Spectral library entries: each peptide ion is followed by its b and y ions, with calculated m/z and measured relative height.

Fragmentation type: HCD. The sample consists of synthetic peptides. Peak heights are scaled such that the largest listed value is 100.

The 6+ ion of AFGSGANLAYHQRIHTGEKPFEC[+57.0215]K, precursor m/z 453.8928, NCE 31
147.11 45 y1
219.11 47 b2
276.13 18 b3
292.13 5 y4 2+
307.14 88 y2
340.66 96 y5 2+
363.17 8 b4
404.70 15 y6 2+
420.19 45 b5
436.19 25 y3
449.22 7 y11 3+
491.22 14 b6
497.74 13 y8 2+
501.26 89 y12 3+
543.94 40 y13 3+
548.26 26 y9 2+
583.25 35 y4
589.63 100 y14 3+
616.79 7 y10 2+
643.98 72 y15 3+
667.66 72 y16 3+
673.33 9 y11 2+
680.31 92 y5
705.36 17 y17 3+
743.37 13 y18 3+
751.38 10 y12 2+
808.40 10 y6
815.41 14 y13 2+
883.94 12 y14 2+
994.47 7 y8
1095.51 9 y9

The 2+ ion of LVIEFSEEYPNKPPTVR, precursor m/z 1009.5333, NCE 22
175.12 14 y1
213.16 6 b2
326.24 4 b3
455.29 8 b4
472.29 3 y4
569.34 100 y5
602.35 6 b5
689.39 2 b6
697.44 7 y6
708.86 3 y12 2+
782.39 16 y13 2+
818.43 5 b7
846.92 9 y14 2+
903.46 34 y15 2+
908.53 64 y8
947.47 22 b8
952.99 3 y16 2+
1071.59 32 y9
1110.54 38 b9
1200.64 13 y10
1329.68 11 y11
1416.71 14 y12
1449.73 15 b12
1546.78 3 b13
1563.78 8 y13
1692.82 4 y14
1843.95 6 b16

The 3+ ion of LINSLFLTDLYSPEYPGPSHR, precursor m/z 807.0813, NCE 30
175.12 11 y1
227.18 33 b2
312.18 2 y2
325.67 14 y6 2+
341.22 14 b3
407.20 6 y7 2+
428.25 15 b4
496.26 11 y4
520.25 22 y9 2+
541.33 6 b5
553.28 13 y5
563.77 8 y10 2+
645.30 3 y11 2+
650.34 100 y6
688.40 7 b6
759.35 5 y13 2+
801.49 2 b7
809.88 6 y14 2+
813.40 25 y7
866.42 10 y15 2+
939.95 14 y16 2+
942.44 7 y8
996.50 5 y17 2+
1017.56 7 b9
1039.50 73 y9
1040.01 10 y18 2+
1097.03 18 y19 2+
1126.53 46 y10
1130.65 3 b10
1289.59 27 y11
1402.68 5 y12
1517.70 7 y13
1618.75 8 y14
1731.83 2 y15

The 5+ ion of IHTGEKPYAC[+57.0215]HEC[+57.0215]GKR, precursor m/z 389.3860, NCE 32
175.12 53 y1
251.15 68 b2
260.64 9 y4 2+
262.79 6 y6 3+
303.21 5 y2
325.16 3 y5 2+
339.82 3 y8 3+
352.20 8 b3
360.24 28 y3
393.69 73 y6 2+
409.22 5 b4
426.52 44 y10 3+
469.22 4 y11 3+
473.70 63 y7 2+
509.22 90 y8 2+
520.27 77 y4
531.24 4 y13 3+
538.26 6 b5
590.75 100 y9 2+
639.28 80 y10 2+
649.31 76 y5
703.33 4 y11 2+
786.37 54 y6
946.40 21 y7
1017.44 21 y8
1180.50 6 y9

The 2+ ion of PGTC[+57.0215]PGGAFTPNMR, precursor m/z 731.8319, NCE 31
155.08 8 b2
175.12 6 y1
256.13 12 b3
306.16 1 y2
416.16 29 b4
513.21 1 b5
517.26 16 y4
524.26 11 y10 2+
570.23 1 b6
604.27 11 y11 2+
618.30 8 y5
698.29 2 b8
765.37 12 y6
836.41 6 y7
845.36 1 b9
893.43 6 y8
946.41 4 b10
950.45 12 y9
1047.50 100 y10
1207.53 7 y11
1308.58 3 y12
1365.60 6 y13

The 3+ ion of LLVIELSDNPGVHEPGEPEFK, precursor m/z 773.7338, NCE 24
147.11 2 y1
227.18 100 b2
294.18 9 y2
326.24 69 b3
402.20 1 y7 2+
439.33 13 b4
520.28 15 y4
535.25 2 y9 2+
568.37 20 b5
584.79 1 y10 2+
613.30 1 y11 2+
649.32 1 y5
661.82 15 y12 2+
681.45 7 b6
706.34 1 y6
718.84 15 y13 2+
768.49 1 b7
776.36 19 y14 2+
803.39 17 y7
819.87 57 y15 2+
876.42 52 y16 2+
883.51 1 b8
932.44 15 y8
940.94 72 y17 2+
997.48 67 y18 2+
1047.01 40 y19 2+
1069.49 6 y9
1103.55 3 y20 2+
1225.58 1 y11
1322.64 4 y12
1436.68 1 y13
1638.74 1 y15

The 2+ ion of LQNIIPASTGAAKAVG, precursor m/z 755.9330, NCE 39
175.11 1 y2
242.15 90 b2
246.14 1 y3
356.19 100 b3
374.24 10 y4
445.28 5 y5
465.26 1 y11 2+
469.28 19 b4
582.36 1 b5
674.38 2 y8
761.42 3 y9
832.45 1 y10
929.51 15 y11
1042.59 3 y12